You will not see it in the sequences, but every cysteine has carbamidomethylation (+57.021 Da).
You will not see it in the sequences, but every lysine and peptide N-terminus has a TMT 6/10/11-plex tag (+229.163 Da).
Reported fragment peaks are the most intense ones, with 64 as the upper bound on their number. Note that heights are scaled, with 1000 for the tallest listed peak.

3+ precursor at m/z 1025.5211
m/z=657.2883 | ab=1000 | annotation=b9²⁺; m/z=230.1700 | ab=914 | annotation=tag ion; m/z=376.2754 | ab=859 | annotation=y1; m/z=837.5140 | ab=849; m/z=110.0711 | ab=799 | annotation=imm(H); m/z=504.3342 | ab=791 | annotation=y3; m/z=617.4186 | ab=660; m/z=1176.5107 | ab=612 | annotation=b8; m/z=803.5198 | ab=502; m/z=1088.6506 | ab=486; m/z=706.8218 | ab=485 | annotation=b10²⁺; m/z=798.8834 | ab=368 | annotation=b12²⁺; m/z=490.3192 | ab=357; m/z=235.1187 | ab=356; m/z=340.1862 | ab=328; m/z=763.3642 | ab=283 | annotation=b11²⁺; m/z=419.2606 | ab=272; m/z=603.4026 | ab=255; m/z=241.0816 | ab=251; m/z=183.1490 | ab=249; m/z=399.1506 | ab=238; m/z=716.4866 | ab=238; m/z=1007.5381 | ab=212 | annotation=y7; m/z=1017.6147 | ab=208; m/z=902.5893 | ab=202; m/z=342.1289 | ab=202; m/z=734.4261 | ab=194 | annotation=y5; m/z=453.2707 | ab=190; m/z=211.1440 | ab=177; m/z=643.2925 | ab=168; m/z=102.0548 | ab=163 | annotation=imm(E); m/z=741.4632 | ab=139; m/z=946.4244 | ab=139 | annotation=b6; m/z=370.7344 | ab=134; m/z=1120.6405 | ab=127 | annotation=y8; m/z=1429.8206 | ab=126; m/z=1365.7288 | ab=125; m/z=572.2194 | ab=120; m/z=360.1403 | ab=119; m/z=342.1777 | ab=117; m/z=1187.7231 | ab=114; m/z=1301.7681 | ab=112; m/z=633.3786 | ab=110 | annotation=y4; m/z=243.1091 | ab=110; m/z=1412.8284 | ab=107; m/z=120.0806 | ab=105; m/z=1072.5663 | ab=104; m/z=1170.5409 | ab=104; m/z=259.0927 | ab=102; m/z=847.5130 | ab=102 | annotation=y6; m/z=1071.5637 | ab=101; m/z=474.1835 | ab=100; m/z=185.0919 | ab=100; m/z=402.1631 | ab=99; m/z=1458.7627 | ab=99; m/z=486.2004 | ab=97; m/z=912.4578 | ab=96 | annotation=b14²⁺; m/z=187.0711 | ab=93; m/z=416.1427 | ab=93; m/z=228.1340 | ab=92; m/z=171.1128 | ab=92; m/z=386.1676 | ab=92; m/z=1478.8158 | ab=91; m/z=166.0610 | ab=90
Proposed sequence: VEEEDDTEHVLALNMLCLTEGAK
How sure: confident
Runners-up: -
Modified residues: only the fixed ones
Molecular formula: C125[13C]8H218N30[15N]2O46S2
Calculated mass: 3073.5353 Da
Error: +2.0 ppm
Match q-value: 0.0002
From protein: Nucleoplasmin-3 (Npm3, D3ZYK9)
Taxon: Rattus norvegicus
Neutral mass: 3073.541 Da

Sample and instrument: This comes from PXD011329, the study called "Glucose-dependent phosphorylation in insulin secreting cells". This one is from Rattus norvegicus. Conditions of this sample: strain: INS-1E; material: cell lysate; medium: Krebs-Ringer bicarbonate HEPES buffer; extract: TiO2 phosphopeptide-enriched; multiplexed conditions: high glucose 16.7 mM and low glucose 2.5 mM at 5, 30 and 60 min. The protease here was trypsin. MS/MS acquired on LTQ Orbitrap Elite.